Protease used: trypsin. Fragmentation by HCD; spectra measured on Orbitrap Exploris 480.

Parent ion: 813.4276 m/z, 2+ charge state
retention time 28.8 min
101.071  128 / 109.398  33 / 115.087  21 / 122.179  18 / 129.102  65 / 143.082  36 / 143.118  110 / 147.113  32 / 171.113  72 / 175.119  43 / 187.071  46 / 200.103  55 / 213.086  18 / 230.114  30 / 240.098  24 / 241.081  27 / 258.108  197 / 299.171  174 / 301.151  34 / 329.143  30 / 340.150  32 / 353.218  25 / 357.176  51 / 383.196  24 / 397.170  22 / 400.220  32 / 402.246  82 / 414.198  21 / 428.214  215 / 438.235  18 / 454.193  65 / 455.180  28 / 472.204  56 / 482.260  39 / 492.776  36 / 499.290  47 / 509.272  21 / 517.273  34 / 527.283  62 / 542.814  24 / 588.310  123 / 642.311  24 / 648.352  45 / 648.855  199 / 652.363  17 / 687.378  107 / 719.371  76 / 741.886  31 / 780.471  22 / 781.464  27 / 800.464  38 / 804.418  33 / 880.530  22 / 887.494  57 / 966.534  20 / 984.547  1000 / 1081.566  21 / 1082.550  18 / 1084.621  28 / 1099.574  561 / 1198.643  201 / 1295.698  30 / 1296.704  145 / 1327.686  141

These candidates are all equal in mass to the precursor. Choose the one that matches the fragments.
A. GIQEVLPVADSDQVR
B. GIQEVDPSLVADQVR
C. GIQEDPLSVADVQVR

B, GIQEVDPSLVADQVR. Totals of matched b and y ions: 10 for A, 17 for B and 8 for C.

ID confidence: 99%
Peak labels:
m/z 101.071: imm. Q
m/z 143.118: a2
m/z 171.113: b2
m/z 175.119: y1
m/z 187.071: internal-AD
m/z 213.086: internal-DP
m/z 230.114: internal-QE-CO
m/z 240.098: internal-QE-H2O
m/z 258.108: internal-QE
m/z 299.171: b3
m/z 357.176: internal-QEV
m/z 400.220: a4
m/z 402.246: y3
m/z 414.198: internal-VADQ
m/z 428.214: b4
m/z 472.204: internal-QEVD
m/z 492.776: y9^2
m/z 499.290: a5
m/z 509.272: b5-H2O
m/z 517.273: y4
m/z 527.283: b5
m/z 588.310: y5
m/z 642.311: b6
m/z 687.378: y6
m/z 719.371: y13-H2O^2
m/z 800.464: y7
m/z 804.418: precursor-H2O^2
m/z 887.494: y8
m/z 966.534: y9-H2O
m/z 984.547: y9
m/z 1081.566: y10-H2O
m/z 1082.550: y10-NH3
m/z 1099.574: y10
m/z 1198.643: y11
m/z 1327.686: y12